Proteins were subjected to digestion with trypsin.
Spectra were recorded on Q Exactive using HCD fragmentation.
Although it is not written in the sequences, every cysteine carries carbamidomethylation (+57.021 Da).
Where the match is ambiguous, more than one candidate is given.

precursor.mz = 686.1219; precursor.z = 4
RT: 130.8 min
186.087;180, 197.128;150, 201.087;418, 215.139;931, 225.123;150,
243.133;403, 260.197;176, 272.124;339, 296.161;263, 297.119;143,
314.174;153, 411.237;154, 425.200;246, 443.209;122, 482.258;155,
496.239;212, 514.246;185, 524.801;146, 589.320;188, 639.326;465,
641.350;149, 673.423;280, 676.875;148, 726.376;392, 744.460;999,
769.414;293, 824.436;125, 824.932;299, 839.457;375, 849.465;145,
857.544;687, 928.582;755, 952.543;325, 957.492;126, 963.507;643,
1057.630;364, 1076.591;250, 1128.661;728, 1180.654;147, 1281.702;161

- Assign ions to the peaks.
  260.197 is y2 | 589.320 is y5 | 726.376 is y6 | 839.457 is y7 | 952.543 is y8 | 1180.654 is y10 | 1281.702 is y11 | 641.350 is y11²⁺ | 676.875 is y12²⁺ | 769.414 is y14²⁺ | 639.326 is b5 | 849.465 is b7 | 963.507 is b9 | 482.258 is b9²⁺ | 1076.591 is b10 | 524.801 is y9-NH3²⁺ | 824.436 is y15-H2O²⁺ | 824.932 is y15-NH3²⁺ | 197.128 is b2-CH4SO

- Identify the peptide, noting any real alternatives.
  #1 IM(ox)IHQPLGGIQGQATDIIIHAEEIK [99%]

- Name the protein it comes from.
  ATP-dependent Clp protease proteolytic subunit (clpP, O67357), residues 127 to 151.

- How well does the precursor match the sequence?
  The theoretical value, m/z 686.1218, yields a relative error of +0.1 ppm.

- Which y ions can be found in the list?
  y2, y5, y6, y7, y8, y10, y11, y12 and y14.